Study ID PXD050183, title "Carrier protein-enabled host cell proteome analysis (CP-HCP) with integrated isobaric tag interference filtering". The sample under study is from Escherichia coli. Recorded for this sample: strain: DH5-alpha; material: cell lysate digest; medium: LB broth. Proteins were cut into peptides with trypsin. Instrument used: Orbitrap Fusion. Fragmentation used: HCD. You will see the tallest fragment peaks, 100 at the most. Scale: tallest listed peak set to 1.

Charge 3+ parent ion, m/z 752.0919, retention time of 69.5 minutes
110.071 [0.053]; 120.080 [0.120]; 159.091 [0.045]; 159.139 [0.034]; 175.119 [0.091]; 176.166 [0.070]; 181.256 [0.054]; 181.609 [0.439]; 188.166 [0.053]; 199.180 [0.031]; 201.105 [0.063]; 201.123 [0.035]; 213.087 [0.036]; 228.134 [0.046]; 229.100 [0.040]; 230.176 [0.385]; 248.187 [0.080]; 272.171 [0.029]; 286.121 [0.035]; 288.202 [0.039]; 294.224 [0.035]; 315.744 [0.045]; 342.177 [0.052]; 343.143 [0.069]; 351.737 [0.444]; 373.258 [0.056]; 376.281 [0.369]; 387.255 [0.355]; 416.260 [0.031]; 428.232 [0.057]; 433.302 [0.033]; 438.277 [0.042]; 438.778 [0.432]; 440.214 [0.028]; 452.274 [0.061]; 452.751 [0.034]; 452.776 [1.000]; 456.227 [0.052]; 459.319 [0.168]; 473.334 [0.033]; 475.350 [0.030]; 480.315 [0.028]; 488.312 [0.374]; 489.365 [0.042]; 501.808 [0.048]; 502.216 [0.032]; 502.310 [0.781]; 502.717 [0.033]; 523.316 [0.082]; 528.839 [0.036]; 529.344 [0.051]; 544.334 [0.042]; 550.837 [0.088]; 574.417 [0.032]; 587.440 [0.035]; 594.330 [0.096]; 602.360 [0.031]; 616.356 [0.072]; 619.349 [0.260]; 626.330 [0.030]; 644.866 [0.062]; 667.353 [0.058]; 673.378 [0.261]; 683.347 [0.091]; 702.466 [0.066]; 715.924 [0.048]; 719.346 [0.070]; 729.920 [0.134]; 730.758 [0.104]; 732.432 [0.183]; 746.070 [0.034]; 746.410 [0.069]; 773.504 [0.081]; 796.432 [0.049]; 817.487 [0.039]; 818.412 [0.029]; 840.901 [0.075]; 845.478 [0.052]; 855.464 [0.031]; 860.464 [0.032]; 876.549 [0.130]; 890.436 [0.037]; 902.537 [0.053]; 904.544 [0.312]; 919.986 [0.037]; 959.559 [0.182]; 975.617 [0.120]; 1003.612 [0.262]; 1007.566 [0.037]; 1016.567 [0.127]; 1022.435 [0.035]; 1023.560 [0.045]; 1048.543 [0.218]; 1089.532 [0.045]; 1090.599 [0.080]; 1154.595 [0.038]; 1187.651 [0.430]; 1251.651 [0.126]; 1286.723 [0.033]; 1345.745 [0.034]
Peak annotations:
y1 +K(tmt) 376.28
y2 +M(ox) 523.32
y3 +C(cam) 683.35
y3²⁺ 342.18
y4 +L 796.43
y7 +GGL 1023.56
y8 +M 1154.60
y9 +P 1251.65
y9²⁺ 626.33
b1 +(tmt)-K(tmt) 587.44
b1²⁺ 294.22
b2 +D 702.47
b2²⁺ 351.74
b3 +A 773.50
b3²⁺ 387.26
b4 +M 904.54
b4²⁺ 452.78
b5 +V 1003.61
b5²⁺ 502.31
b6²⁺ +P 550.84
b7²⁺ +M 616.36
b8²⁺ +G 644.87
b9 +G 1345.75
b9²⁺ 673.38
b10²⁺ +L 729.92
y2-CH4SO 459.32
y3-CH4SO 619.35
y4-CH4SO 732.43
y6-CH4SO 902.54
y7-CH4SO 959.56
y8-CH4SO 1090.60
y9-CH4SO²⁺ 594.33
y10-CH4SO 1286.72
y10-NH3²⁺ 667.35
a4 876.55
a5 975.62
precursor-CH4SO³⁺ 730.76
precursor-NH3³⁺ 746.41
Call: (tmt)-K(tmt)DAMVPMGGLLC(cam)M(ox)K(tmt) (prob. 99%)
PTMs: a TMT 6/10/11-plex tag on the N-terminus, a TMT 6/10/11-plex tag on K1, carbamidomethylation on C12, oxidation on M13 and a TMT 6/10/11-plex tag on K14 | Elemental formula: C89[13C]12H175N20[15N]3O25S4 | Monoisotopic mass: 2253.2326 Da | Bonds covered: 13 of 13 | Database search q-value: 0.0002 | Source protein: Tryptophanase (tnaA, Q8XB34) | Residues: 270-283 | Observed mass: 2253.254 Da